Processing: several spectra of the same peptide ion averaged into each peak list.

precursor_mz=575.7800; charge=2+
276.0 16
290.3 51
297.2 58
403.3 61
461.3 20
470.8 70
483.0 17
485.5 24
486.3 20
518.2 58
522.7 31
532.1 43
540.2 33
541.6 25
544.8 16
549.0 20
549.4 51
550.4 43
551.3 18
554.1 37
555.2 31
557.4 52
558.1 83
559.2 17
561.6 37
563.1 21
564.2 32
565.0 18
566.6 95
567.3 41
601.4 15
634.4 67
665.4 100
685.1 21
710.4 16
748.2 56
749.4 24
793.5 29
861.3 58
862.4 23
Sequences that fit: {"Q(-17.03)VFQDFIDR": 0.99}
Chemical formula: C53H75N13O16; Share of listed intensity explained: 41%; Cleavages seen: 6 of 8; From protein: Probable glucose-6-phosphate 1-dehydrogenase C7.13c (SPAC3C7.13c, O14137); Order not fixed by the main ion series: Q1-V2, D8-R9
Peak identities:
y(5) 665.4
p-H2O^2 566.6
y(7)^2 470.8
y(3) 403.3
b(7) 861.3
b(6) 748.2
y(2) 290.3
y(4) 550.4
y(6) 793.5
b(7) isotope 862.4
y(4) isotope 551.3
y(4)^2 276.0
b(5) 601.4

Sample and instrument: In terms of species, the sample is from Schizosaccharomyces pombe. Fragmentation technique: CID. Expect fragment mass errors of up to 0.5 m/z.